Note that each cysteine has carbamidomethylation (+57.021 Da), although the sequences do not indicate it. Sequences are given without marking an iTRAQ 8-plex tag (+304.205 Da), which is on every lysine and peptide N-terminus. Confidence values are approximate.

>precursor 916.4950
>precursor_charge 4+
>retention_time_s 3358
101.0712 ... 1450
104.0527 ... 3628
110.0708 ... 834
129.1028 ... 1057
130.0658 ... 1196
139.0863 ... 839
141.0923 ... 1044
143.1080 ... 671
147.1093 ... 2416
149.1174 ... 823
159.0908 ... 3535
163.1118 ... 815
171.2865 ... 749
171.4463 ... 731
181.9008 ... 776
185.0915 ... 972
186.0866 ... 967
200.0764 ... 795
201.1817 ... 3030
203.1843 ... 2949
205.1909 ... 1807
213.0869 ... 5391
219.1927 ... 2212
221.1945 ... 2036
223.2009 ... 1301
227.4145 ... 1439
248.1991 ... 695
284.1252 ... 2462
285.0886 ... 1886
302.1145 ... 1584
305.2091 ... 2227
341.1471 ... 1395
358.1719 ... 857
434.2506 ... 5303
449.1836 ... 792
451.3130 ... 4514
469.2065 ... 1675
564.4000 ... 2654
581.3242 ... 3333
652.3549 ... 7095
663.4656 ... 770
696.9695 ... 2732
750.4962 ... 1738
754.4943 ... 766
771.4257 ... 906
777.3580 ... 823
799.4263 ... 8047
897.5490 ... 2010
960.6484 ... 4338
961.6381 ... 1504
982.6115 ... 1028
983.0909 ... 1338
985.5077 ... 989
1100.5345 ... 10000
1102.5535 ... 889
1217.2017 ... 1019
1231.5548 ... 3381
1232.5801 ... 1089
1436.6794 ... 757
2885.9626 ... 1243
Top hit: EFAFWDMPDAGQGLSAQDKPLSVLK
Chance of being right: 99%
Modified residues: only the fixed ones | Molecular formula: C146[13C]21H260N39[15N]3O47S | Calculated mass: 3661.9582 Da | Precursor error: -2.0 ppm | Backbone bonds with an ion: 16 of 24 | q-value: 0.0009 | Measured neutral mass: 3661.951 Da
Annotation: 101.0712 immonium Q, 104.0527 immonium M, 159.0908 immonium W, 185.0915 PD-CO internal, 186.0866 GQ internal, 213.0869 PD internal, 284.1252 PDA internal, 302.1145 WD internal, 305.2091 whole tag, 341.1471 PDAG internal, 434.2506 b1, 449.1836 FWD internal, 451.3130 y1, 564.4000 y2, 581.3242 b2, 652.3549 b3, 663.4656 y3, 696.9695 y7^2, 750.4962 y4, 754.4943 y8^2, 799.4263 b4, 897.5490 y11^2, 960.6484 y6, 982.6115 y13^2, 985.5077 b5, 1100.5345 b6, 1231.5548 b7

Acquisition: The sample originates from Capra hircus. Conditions of this sample: strain: Anhui white goat; material: ovary; itraq mix: prepubertal and pubertal ovaries. The digestion used trypsin. The peptides were measured on Q Exactive HF.